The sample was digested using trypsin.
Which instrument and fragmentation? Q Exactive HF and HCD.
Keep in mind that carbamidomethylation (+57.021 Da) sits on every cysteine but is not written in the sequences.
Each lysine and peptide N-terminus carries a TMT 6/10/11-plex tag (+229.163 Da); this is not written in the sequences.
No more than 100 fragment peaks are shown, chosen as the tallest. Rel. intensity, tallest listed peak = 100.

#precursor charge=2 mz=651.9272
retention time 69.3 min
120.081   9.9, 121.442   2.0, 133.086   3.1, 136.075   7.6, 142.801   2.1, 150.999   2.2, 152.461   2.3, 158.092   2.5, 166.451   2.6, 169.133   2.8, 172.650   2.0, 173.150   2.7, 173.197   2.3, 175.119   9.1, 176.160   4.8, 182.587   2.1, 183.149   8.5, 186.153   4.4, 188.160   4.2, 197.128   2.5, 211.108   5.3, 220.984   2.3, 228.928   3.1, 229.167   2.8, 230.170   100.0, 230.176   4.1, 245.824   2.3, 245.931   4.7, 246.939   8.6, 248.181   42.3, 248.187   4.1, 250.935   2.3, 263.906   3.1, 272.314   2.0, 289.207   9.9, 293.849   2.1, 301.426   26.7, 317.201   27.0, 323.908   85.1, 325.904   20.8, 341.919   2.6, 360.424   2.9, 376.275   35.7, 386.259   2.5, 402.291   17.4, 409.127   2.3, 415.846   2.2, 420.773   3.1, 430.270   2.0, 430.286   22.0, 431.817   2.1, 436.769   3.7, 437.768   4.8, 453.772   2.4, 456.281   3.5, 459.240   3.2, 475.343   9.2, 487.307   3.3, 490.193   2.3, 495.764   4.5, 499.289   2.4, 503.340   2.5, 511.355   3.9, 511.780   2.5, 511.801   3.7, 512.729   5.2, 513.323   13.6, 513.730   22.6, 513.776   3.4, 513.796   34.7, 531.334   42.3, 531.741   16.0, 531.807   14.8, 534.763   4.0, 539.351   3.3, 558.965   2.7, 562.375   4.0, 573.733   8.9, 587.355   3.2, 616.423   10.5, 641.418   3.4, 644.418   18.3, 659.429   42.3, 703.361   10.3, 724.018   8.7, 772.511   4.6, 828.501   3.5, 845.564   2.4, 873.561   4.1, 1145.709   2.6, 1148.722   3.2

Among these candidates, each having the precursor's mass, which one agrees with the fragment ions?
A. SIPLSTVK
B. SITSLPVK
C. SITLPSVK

It is C, SITLPSVK. In terms of matched b and y ions, the counts are 6 for A, 8 for B and 11 for C.

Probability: 0.99
Fragment annotation: 376.28: y1 | 475.34: y2 | 562.38: y3 | 659.43: y4 | 772.51: y5 | 873.56: y6 | 317.20: b1 | 430.29: b2 | 531.33: b3 | 644.42: b4 | 828.50: b6 | 641.42: y4-H2O | 513.32: b3-H2O | 289.21: a1 | 402.29: a2 | 503.34: a3 | 616.42: a4 | 230.17: intact tag